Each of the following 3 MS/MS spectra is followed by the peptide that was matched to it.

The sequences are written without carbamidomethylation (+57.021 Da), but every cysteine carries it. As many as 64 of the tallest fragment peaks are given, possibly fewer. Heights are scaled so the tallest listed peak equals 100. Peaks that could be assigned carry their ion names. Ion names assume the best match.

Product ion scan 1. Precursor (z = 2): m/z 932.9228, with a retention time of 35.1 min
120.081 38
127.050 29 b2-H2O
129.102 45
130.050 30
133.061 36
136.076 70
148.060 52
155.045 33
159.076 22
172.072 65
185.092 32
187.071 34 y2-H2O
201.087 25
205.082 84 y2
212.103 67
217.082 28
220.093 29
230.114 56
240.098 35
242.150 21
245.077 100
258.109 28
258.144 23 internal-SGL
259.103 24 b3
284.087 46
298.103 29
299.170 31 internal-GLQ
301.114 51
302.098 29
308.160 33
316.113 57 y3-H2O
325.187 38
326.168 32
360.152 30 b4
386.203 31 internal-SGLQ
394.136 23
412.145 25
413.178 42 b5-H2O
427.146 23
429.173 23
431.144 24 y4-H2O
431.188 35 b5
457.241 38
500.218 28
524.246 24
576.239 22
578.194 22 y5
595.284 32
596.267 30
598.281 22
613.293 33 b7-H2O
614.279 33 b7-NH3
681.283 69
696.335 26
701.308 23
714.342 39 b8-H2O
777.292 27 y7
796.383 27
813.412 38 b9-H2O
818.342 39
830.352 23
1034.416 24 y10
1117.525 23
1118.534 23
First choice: SGNTASLTVSGLQAEDEAD
Match confidence: 90%
Modified residues: none
Chemical formula: C74H121N21O35
Error: -1.3 ppm
Observed mass: 1863.831 Da
Cleavage: one end was not made by the enzyme
Stretches of unproven order: S1-N3, S6-V9, S10-L12, Q13-A14, E15-E17, A18-D19

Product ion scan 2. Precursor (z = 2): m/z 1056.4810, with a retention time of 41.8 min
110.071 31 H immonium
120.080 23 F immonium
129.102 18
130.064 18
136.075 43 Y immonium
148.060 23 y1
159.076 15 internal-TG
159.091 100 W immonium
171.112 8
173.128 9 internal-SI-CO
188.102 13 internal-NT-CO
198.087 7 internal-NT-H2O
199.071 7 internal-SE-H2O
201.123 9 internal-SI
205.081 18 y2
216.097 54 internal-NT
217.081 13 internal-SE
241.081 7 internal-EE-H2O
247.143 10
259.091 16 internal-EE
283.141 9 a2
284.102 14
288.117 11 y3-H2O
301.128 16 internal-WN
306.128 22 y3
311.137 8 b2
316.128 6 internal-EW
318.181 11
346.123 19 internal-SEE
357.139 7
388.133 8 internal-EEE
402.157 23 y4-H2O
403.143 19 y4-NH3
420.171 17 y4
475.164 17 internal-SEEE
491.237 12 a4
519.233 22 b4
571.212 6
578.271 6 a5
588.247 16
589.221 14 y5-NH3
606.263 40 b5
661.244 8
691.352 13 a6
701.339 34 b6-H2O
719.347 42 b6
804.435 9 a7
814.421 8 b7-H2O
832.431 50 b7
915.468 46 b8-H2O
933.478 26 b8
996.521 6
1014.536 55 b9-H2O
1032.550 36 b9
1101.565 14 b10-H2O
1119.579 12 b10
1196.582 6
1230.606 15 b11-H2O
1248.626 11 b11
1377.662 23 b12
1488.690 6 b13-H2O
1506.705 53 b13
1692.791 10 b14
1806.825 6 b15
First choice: YFAHSILTVSEEEWNTGE
Match confidence: 99%
Modified residues: none
Chemical formula: C95H134N22O33
Error: -0.4 ppm
Observed mass: 2110.947 Da
Cleavage: one end was not made by the enzyme
Stretches of unproven order: Y1-F2, A3-H4

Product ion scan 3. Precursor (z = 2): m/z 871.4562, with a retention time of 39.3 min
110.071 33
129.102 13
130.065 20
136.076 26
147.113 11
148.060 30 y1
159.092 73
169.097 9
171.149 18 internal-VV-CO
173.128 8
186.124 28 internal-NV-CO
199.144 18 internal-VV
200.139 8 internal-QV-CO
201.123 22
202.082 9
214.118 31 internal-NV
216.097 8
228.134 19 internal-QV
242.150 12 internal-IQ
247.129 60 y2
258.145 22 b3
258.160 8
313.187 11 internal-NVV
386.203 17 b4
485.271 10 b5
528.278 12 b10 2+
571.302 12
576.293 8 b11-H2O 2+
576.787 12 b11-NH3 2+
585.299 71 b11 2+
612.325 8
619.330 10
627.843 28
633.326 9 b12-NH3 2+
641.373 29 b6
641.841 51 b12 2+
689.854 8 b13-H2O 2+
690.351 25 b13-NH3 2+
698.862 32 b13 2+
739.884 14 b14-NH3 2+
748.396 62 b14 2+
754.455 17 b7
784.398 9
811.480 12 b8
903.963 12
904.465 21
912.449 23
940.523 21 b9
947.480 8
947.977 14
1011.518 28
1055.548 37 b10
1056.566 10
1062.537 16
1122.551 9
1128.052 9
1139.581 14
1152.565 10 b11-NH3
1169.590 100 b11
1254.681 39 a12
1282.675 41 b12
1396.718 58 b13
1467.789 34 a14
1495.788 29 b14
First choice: SGIQVRLGEDNINVVE
Match confidence: 99%
Modified residues: none
Chemical formula: C73H124N22O27
Error: -1.6 ppm
Observed mass: 1740.898 Da
Cleavage: one end was not made by the enzyme
Stretches of unproven order: S1-I3

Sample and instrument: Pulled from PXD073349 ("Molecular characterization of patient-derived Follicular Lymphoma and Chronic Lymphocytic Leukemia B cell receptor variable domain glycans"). Organism of origin: Homo sapiens. For digestion, trypsin was used. Run on Orbitrap Exploris 480.